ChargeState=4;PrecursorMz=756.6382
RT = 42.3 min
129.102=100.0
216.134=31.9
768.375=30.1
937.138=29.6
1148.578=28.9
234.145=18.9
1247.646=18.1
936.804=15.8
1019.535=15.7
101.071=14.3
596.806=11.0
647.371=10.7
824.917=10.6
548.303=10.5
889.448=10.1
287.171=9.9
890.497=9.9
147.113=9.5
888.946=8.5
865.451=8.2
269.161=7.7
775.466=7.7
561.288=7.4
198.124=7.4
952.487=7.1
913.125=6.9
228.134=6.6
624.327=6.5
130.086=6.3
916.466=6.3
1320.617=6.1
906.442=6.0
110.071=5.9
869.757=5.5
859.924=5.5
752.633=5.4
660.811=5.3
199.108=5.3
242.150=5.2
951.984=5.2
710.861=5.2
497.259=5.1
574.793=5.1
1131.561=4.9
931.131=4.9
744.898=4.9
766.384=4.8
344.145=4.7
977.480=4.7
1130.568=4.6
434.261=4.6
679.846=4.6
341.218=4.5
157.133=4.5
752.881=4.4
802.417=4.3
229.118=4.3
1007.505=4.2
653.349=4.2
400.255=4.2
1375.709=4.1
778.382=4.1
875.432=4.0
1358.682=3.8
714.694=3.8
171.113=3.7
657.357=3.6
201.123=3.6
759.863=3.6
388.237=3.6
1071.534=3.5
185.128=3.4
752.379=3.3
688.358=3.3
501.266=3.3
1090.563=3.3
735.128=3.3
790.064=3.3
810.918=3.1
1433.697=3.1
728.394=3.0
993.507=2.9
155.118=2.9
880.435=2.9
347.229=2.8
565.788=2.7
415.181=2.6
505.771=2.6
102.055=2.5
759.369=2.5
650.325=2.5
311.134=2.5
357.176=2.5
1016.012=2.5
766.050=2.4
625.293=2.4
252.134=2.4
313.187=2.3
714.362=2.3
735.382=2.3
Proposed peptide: ALQEAHQQALDDLQVEEDKVNSLSKSK 0.90
Elemental formula: C127H211N37O48; Share of listed intensity explained: 33%; Bonds covered: 11 of 26; Observed mass: 3022.524 Da; Order not shown by the fragments: A1-L2, E4-H6, Q14-K25
Assignments: 101.07 is imm. Q, 102.06 is imm. E, 110.07 is imm. H, 129.10 is y1-H2O, 130.09 is y1-NH3, 147.11 is y1, 157.13 is a2, 185.13 is b2, 216.13 is y2-H2O, 234.15 is y2, 313.19 is b3, 650.33 is b6, 660.81 is b12(2+), 752.38 is precursor-NH3(4+), 752.63 is precursor-NH3(4+) isotope, 752.88 is precursor-NH3(4+) 2nd isotope, 778.38 is b7, 906.44 is b8, 977.48 is b9, 1090.56 is b10, 1320.62 is b12, 1433.70 is b13

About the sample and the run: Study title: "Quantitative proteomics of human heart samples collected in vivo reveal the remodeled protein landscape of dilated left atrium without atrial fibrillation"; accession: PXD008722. This one is from Homo sapiens. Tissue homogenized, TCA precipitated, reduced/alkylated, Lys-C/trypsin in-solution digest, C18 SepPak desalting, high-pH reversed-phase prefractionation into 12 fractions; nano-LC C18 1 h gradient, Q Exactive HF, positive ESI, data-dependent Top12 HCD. Sample conditions: material: right atrium biopsy; clinical group: mitral valve regurgitation; fraction: 5. Digestion: trypsin. The fragmentation method was HCD.